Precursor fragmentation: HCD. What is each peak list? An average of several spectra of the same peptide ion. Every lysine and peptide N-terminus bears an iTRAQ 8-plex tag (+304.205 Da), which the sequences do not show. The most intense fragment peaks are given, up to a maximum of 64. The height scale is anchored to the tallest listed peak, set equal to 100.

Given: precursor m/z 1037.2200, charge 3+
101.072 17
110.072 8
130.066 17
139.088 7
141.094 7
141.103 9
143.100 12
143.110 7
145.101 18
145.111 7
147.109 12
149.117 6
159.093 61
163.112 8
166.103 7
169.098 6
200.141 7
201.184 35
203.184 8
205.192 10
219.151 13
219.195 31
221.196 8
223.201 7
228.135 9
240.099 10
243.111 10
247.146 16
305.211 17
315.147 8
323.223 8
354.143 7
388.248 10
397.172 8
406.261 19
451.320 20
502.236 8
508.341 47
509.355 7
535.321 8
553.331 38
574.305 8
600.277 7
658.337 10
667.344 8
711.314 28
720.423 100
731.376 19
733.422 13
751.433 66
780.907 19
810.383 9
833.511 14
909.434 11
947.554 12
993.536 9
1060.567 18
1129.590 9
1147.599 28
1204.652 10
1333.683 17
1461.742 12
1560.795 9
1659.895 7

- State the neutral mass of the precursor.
  Subtract 1.00728 from the m/z and multiply the result by 3: 3108.638 Da.

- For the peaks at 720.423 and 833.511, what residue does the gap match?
  Measured gap 113.088 versus residue mass 113.084: a match to leucine or isoleucine (L/I).

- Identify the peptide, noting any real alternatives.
  #1 TFPTPPDSWQVVFVEQNLPDGK | very high, 99%

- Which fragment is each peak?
  y1 at 451.320 | y2 at 508.341 | y4 at 720.423 | y5 at 833.511 | y6 at 947.554 | y8 at 1204.652 | b1 at 406.261 | b2 at 553.331 | b4 at 751.433 | b7 at 1060.567 | b8 at 1147.599 | b9 at 1333.683 | b10 at 1461.742 | b11 at 1560.795 | b12 at 1659.895 | b2-18 at 535.321 | b4-18 at 733.422 | b8-18 at 1129.590 | internal QV-28 at 200.141 | internal VF-28 at 219.151 | internal QV at 228.135 | internal QN at 243.111 | internal VF at 247.146 | internal WQ at 315.147 | internal PPDS at 397.172 | internal PPDSWQ at 711.314 | Q immonium at 101.072 | W immonium at 159.093 | intact tag at 305.211

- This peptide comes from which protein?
  Bifunctional polyhydroxybutyrate synthase / ABC transporter periplasmic binding protein (ydcS, P76108), residues 155 to 176.